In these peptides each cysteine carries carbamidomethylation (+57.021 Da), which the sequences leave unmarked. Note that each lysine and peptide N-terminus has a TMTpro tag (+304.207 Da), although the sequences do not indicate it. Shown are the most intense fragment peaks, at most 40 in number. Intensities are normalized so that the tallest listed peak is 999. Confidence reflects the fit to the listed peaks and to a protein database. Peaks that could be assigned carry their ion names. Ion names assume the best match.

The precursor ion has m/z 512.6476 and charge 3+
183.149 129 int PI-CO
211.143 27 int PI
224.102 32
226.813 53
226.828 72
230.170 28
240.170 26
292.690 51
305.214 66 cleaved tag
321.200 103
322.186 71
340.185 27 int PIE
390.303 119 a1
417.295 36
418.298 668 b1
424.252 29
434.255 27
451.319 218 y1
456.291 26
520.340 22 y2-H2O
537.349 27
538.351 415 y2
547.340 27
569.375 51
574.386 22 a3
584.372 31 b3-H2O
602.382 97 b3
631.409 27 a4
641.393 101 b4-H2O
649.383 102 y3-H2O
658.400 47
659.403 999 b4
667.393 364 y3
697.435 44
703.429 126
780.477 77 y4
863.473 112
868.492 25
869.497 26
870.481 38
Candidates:
1) IPSGPIESK (0.99)
Formula: C57[13C]14H120N12[15N]4O20; Monoisotopic mass: 1534.9216 Da; Backbone bonds with an ion: 7 of 8; From protein: succinate dehydrogenase (sdhA, Q6MRQ0); Order not shown by the fragments: P2-S3

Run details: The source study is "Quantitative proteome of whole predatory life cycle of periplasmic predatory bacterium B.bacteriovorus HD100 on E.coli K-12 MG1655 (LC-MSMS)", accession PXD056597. The origin of the sample is Bdellovibrio bacteriovorus HD100. The sample: strain: HD100 and K-12 MG1655; material: cell pellet; genotype: wild type; medium: Ca/HEPES buffer. enzyme=trypsin. These spectra were measured on Orbitrap Fusion Lumos.